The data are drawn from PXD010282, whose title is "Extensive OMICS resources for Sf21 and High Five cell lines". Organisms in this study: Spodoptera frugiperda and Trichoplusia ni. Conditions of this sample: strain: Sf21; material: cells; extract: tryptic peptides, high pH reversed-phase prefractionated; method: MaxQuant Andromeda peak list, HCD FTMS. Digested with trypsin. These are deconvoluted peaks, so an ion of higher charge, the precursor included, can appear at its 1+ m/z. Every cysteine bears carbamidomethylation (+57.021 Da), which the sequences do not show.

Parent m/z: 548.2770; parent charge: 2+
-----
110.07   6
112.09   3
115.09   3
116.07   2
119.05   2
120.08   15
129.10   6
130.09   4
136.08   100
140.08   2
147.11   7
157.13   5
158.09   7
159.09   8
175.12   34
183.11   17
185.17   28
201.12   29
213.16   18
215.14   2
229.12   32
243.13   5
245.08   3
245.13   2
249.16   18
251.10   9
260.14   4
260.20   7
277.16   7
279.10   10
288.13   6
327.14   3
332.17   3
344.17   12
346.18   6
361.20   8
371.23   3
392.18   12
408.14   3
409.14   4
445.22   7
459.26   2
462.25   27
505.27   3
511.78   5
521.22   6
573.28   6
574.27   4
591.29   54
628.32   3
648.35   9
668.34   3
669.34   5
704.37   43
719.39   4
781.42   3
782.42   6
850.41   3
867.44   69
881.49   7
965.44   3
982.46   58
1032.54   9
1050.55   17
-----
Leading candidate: IDYLETWR
Assignment confidence: very high
Modified residues: none
Elemental formula: C51H74N12O15
Error: -0.2 ppm
Backbone bonds with an ion: 7 of 7
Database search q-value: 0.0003
Measured neutral mass: 1094.539 Da
Peak assignments:
  112.09 Imm-R-NH3
  136.08 Imm-Y
  158.09 y1-NH3
  159.09 Imm-W
  175.12 y1
  201.12 a2
  215.14 int LE-CO
  229.12 b2
  243.13 int LE
  249.16 int YL-CO
  251.10 int DY-CO
  260.14 int TW-CO
  277.16 int YL
  279.10 int DY
  288.13 int TW
  344.17 y2-NH3
  361.20 y2
  392.18 b3
  445.22 y3-NH3
  462.25 y3
  521.22 int DYLE
  573.28 y4-H2O
  591.29 y4
  704.37 y5
  850.41 y6-NH3
  867.44 y6
  965.44 y7-NH3
  982.46 y7